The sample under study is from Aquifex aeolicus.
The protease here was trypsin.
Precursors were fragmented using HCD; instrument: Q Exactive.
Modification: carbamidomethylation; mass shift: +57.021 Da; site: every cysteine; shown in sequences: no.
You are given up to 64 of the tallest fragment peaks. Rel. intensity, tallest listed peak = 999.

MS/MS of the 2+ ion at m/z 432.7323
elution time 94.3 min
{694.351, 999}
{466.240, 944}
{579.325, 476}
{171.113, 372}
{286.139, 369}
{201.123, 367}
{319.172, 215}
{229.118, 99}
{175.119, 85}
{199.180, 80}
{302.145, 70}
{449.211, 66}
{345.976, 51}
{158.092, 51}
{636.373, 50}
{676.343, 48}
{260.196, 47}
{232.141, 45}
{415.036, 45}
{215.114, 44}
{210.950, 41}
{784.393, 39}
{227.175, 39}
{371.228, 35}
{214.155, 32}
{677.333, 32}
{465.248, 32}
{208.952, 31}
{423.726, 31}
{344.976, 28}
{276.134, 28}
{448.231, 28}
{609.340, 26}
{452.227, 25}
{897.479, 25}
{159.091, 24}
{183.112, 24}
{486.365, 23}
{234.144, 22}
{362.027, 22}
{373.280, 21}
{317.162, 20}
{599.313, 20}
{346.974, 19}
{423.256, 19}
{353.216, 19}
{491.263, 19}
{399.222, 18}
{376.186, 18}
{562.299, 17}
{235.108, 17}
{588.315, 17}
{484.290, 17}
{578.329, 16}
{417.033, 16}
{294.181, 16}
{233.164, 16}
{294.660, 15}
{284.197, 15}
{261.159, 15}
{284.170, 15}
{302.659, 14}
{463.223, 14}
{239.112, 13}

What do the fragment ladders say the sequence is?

Precursor at m/z 432.7323 and 2+, hence neutral mass 863.450 Da.

Reading the y ions from the C-terminus, with water plus a proton (19.018) as the start:
y1 175.119: +156.101 = R
y2 232.141: +57.022 = G
y3 319.172: +87.031 = S
y4 466.240: +147.068 = F
y5 579.325: +113.085 = L/I
y6 694.351: +115.026 = D
From the last y ion to the intact peptide (MH+): 170.11 = a gap consistent with A + V, or G + L/I

Start at 1.007 (a proton) and follow the b series from the N-terminus:
b2 171.113: +170.106 = a gap consistent with A + V, or G + L/I
b3 286.139: +115.026 = D
b4 399.222: +113.083 = L/I

Partial sequence: <170.106>DLFSGR. L = Leu or Ile.

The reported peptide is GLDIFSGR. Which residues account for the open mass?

170.106 Da is GL, whose residues add up to 170.106.
Its calculated mass is 863.450 Da, and the precursor gives 863.450.

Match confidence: 99%
Interpreted peaks: 158.092 -> y1-NH3, 171.113 -> b2, 175.119 -> y1, 201.123 -> LD-CO internal, 215.114 -> y2-NH3, 229.118 -> LD internal, 232.141 -> y2, 233.164 -> IF-CO internal, 235.108 -> FS internal, 261.159 -> IF internal, 286.139 -> b3, 302.145 -> y3-NH3, 319.172 -> y3, 371.228 -> a4, 376.186 -> DIF internal, 399.222 -> b4, 423.726 -> precursor-H2O++, 448.231 -> y4-H2O, 449.211 -> y4-NH3, 466.240 -> y4, 562.299 -> y5-NH3, 579.325 -> y5, 676.343 -> y6-H2O, 694.351 -> y6